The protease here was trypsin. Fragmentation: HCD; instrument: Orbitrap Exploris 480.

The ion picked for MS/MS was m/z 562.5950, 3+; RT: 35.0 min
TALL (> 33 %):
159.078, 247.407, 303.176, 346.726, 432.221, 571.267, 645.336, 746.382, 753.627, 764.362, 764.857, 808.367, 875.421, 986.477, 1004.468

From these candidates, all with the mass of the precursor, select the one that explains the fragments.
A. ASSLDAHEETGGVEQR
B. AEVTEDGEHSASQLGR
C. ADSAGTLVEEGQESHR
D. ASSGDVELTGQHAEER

ASSLDAHEETGGVEQR, candidate A. Ion matches (b and y): 9 for A, 0 for B, 0 for C and 2 for D.

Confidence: 0.99
Labelled peaks:
1004.468 y9
764.857 y14^2 iso1
875.421 y8
303.176 y2
764.362 y14^2
645.336 y6
746.382 y7
159.078 b2
432.221 y3
571.267 y10^2